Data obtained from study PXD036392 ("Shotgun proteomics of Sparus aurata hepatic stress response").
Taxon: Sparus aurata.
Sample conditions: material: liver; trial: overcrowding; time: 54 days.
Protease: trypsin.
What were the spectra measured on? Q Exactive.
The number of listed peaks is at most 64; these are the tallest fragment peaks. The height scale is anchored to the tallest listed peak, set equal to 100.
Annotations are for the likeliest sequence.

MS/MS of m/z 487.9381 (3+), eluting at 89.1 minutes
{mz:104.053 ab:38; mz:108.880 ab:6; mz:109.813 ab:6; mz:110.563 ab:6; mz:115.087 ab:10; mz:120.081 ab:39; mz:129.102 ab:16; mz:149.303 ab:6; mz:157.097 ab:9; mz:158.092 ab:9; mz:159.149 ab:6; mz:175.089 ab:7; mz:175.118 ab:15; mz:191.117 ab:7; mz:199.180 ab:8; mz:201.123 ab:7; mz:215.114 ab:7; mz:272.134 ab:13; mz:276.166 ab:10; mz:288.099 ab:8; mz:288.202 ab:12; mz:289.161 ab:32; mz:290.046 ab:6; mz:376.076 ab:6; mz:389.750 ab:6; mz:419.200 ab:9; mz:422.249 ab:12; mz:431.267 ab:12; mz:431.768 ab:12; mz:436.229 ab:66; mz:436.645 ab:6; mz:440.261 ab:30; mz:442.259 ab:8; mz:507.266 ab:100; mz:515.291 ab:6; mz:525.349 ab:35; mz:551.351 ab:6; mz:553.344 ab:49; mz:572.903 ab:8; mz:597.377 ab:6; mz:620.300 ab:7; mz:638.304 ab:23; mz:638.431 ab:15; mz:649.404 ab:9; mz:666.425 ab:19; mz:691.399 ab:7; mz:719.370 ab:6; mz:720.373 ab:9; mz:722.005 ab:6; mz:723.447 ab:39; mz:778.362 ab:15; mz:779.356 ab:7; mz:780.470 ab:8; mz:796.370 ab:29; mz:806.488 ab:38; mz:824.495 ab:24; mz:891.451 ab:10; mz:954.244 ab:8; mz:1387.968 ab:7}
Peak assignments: 175.12 = y1, 289.16 = y3, 436.23 = y4, 507.27 = y5, 638.30 = y6, 796.37 = y8, 440.26 = b4, 553.34 = b5, 666.43 = b6, 723.45 = b7, 824.50 = b8, 158.09 = y1-NH3, 215.11 = y2-NH3, 272.13 = y3-NH3, 419.20 = y4-NH3, 778.36 = y8-H2O, 779.36 = y8-NH3, 891.45 = y9-H2O, 422.25 = b4-H2O, 649.40 = b6-NH3, 806.49 = b8-H2O, 525.35 = a5, 638.43 = a6, 201.12 = int(SI), 104.05 = immonium M, 120.08 = immonium F
Hits:
1. RPVSILGTMAFGGR | almost certain
Mods: none
Elemental formula: C64H108N20O17S
Precursor mass error: +0.2 ppm
Matched intensity: 73%
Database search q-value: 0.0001
Source protein: Aldo-keto reductase family 7, member A3 (aflatoxin aldehyde reductase) (AKR7L, A0A671VY32)
Location: 41-54
Observed mass: 1460.792 Da
Order not fixed by the main ion series: R1-S4